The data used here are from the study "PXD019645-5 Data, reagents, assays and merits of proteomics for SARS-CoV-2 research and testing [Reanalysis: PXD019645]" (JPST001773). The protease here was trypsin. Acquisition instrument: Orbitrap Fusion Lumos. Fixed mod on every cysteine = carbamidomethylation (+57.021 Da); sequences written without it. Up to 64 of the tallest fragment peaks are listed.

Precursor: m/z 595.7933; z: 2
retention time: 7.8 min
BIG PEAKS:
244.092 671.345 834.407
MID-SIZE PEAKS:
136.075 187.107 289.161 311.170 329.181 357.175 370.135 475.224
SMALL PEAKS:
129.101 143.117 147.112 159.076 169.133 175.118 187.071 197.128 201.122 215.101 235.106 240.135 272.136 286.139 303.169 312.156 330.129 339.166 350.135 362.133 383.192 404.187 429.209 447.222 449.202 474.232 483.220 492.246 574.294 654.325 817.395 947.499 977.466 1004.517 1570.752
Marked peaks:
- 175.118: y1 +R
- 289.161: y2 +N
- 404.187: y3 +D
- 475.224: y4 +A
- 574.294: y5 +V
- 671.345: y6 +P
- 834.407: y7 +Y
- 947.499: y8 +L
- 1004.517: y9 +G
- 187.071: b2 +AD
- 244.092: b3 +G
- 357.175: b4 +L
- 272.136: y2-NH3
- 339.166: b4-H2O
- 159.076: a2
- 329.181: a4
- 169.133: int. PV-CO
- 197.128: int. PV
- 286.139: int. DGL
- 383.192: int. PVAD
- 449.202: int. DGLY
- 136.075: imm Y
Leading candidate: ADGLYPVADNR
Conf.: 0.99
Other possibilities: nothing close
Calculated mass: 1189.5728 Da
Share of listed intensity explained: 79%
Backbone bonds with an ion: 9 of 10
Observed mass: 1189.572 Da
Order not fixed by the main ion series: A1-D2